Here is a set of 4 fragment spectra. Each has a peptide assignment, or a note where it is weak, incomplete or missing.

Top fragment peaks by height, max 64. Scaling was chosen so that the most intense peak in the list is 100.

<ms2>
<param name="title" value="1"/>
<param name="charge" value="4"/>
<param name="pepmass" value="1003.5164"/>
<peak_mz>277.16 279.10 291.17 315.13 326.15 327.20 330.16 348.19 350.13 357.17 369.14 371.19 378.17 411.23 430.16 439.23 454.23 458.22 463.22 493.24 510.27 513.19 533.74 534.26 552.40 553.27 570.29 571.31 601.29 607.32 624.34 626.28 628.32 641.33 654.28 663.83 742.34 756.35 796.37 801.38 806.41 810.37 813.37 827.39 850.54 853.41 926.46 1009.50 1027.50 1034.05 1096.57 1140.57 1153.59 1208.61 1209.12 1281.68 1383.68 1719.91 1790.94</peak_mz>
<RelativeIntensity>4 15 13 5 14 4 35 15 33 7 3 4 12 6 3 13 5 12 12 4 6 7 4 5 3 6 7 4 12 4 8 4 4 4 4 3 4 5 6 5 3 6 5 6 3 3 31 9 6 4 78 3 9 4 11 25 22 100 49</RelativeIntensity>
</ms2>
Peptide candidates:
1) AIAANEADAVTLDAGLVYDAYLAPNNLK[+57.0215]PVVAEFYGSK | fair, 75%
Peak identities: 277.16 (int. YL); 279.10 (int. YD); 291.17 (y3); 315.13 (int. ANE); 326.15 (int. PNN); 327.20 (b4); 330.16 (int. TLD); 348.19 (int. AYL); 350.13 (int. YDA); 357.17 (int. ADAV); 378.17 (int. VYD); 430.16 (int. NEAD); 439.23 (int. PNNL); 454.23 (y4); 463.22 (int. DAYL); 553.27 (b6-NH3); 570.29 (b6); 601.29 (y5); 624.34 (int. PNNLK[+57.0215]); 641.33 (b7); 756.35 (b8); 801.38 (y7); 810.37 (b9-NH3); 827.39 (b9); 926.46 (b10); 1009.50 (b11-H2O); 1027.50 (b11); 1034.05 (y18²⁺); 1096.57 (y10); 1140.57 (b12); 1208.61 (y21²⁺); 1209.12 (y21²⁺ isotope); 1281.68 (y11); 1383.68 (b15); 1719.91 (y15); 1790.94 (y16)

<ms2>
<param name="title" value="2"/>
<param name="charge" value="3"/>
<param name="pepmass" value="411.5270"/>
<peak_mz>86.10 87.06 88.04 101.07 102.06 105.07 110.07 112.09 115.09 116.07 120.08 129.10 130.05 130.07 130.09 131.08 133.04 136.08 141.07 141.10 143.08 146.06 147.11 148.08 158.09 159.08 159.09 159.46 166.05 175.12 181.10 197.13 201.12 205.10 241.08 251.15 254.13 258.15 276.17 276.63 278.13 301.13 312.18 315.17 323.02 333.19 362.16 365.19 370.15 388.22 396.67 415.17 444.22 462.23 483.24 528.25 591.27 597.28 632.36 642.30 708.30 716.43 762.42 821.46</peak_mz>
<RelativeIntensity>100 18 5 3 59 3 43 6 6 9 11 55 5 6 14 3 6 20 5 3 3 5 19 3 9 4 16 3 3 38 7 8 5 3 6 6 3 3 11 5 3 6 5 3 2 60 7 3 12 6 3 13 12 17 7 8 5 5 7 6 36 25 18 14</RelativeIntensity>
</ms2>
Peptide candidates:
1) [+57.0215]-GYHLNEEGTR | tentative, 45%
2) GYH[+57.0215]LNEEGTR | speculative, 30%
Peak identities (top candidate): 86.10 (Imm-L/I); 87.06 (a1); 102.06 (Imm-E); 110.07 (Imm-H); 112.09 (Imm-R-NH3); 131.08 (int. GT-CO); 136.08 (Imm-Y); 141.07 (int. GT-H2O); 158.09 (y1-NH3); 159.08 (int. GT); 175.12 (y1); 251.15 (int. HL); 276.17 (y2); 301.13 (int. YH); 315.17 (y3-H2O); 333.19 (y3); 365.19 (int. HLN); 415.17 (b3); 444.22 (y4-H2O); 462.23 (y4); 528.25 (b4); 591.27 (y5); 642.30 (b5)

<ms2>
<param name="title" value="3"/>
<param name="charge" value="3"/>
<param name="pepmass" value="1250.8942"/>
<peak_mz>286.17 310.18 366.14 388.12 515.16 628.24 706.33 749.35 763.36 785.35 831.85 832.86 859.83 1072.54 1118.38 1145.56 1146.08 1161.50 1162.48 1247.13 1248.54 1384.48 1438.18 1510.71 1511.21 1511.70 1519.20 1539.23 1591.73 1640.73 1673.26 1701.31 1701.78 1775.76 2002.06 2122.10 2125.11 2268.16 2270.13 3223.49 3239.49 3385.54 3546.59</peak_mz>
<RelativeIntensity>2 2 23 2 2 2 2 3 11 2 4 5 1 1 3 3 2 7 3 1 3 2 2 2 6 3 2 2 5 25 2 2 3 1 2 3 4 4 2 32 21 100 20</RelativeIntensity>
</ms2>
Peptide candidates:
1) [+57.0215]-ADDKVYPGEQYTYMLLATEEQSPGEGDGNC[+57.0215]VTR | speculative, 15%
2) ADDK[+57.0215]VYPGEQYTYMLLATEEQSPGEGDGNC[+57.0215]VTR | speculative, 15%
Peak identities (top candidate): 706.33 (y6); 749.35 (b6); 785.35 (b13-H2O²⁺); 859.83 (y16-NH3²⁺); 1161.50 (y11); 1248.54 (y12)

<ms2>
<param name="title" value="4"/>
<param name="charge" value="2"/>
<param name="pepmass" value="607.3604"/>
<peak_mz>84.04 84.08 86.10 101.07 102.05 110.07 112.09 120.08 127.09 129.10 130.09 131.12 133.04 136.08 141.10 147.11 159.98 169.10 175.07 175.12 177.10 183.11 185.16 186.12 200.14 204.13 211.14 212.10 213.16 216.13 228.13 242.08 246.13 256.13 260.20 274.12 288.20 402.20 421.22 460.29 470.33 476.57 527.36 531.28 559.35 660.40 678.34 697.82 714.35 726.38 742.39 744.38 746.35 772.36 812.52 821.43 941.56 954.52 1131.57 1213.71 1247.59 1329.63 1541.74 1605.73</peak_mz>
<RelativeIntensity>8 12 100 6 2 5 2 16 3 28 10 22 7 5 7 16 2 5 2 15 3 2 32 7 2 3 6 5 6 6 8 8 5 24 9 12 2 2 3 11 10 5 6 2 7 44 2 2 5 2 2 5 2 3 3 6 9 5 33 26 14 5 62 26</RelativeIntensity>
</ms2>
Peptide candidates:
1) SK[+57.0215]EQLTPLIK | tentative, 50%
2) [+57.0215]-SKEQLTPLIK | speculative, 25%
Peak identities (top candidate): 84.04 (Imm-E-H2O); 84.08 (Imm-K-NH3); 86.10 (Imm-L/I); 101.07 (Imm-Q); 102.05 (Imm-E); 129.10 (y1-H2O); 130.09 (y1-NH3); 147.11 (y1); 256.13 (b2-NH3); 260.20 (y2); 402.20 (b3); 421.22 (b7²⁺); 470.33 (y4); 726.38 (b6-H2O); 744.38 (b6); 812.52 (y7); 941.56 (y8); 954.52 (b8); 1213.71 (p)

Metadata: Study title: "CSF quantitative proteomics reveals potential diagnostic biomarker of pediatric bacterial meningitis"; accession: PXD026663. Sample from Homo sapiens. Label-free proteomics of cerebrospinal fluid from children with bacterial meningitis, viral meningitis and non-infected hospital controls. The aim is to find proteins that distinguish bacterial meningitis from the other groups as diagnostic biomarkers. The proteins had been digested by trypsin. Instrument of acquisition: Q Exactive. Processing: isotope clusters collapsed and converted to charge 1; other peaks left as measured.